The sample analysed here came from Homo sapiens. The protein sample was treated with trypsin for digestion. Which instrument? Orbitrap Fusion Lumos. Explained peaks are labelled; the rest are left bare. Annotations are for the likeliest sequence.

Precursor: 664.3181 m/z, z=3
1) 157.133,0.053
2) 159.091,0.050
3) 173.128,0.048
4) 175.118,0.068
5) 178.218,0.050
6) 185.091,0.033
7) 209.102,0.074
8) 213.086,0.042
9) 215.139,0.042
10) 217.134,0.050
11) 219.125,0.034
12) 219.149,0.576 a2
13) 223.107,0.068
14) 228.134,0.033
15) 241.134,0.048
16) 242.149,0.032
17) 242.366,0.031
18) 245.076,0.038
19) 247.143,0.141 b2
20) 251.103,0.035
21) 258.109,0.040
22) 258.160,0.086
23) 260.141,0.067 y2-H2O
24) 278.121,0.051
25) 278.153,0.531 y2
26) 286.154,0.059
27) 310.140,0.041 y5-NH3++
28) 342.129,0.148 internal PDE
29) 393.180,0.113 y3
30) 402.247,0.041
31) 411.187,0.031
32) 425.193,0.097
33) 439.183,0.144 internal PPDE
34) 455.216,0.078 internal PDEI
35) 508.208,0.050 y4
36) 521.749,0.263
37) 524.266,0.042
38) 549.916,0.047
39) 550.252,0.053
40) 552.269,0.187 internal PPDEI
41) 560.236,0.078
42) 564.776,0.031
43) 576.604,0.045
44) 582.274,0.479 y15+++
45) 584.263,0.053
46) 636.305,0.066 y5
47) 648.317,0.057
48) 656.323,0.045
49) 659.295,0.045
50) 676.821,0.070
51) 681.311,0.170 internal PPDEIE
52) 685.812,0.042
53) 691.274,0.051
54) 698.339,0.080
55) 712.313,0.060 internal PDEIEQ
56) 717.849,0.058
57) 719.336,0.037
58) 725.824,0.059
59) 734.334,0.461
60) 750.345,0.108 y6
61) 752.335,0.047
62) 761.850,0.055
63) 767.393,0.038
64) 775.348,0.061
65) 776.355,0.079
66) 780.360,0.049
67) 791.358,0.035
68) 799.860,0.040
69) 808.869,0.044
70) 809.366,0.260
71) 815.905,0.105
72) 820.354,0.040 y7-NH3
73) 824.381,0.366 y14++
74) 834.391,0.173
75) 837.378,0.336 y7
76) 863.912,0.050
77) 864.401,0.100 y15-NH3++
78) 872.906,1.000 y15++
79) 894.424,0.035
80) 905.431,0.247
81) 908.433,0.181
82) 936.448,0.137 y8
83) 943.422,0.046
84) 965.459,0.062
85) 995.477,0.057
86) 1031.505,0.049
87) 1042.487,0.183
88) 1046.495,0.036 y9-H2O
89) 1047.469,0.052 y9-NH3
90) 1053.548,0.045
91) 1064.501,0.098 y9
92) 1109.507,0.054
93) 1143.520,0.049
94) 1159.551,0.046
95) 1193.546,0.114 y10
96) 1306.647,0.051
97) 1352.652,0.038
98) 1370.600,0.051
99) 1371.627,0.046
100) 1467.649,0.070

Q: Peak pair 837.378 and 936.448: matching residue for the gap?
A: The two peaks differ by 99.070; this matches valine (V), residue mass 99.068.

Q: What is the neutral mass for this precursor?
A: First m/z − 1.00728, then × 3: 1989.932 Da.

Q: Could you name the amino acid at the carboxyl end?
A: Lysine, i.e. K.

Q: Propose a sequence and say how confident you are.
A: VFPPDEIEQVSNKDDMK [secure, 99%]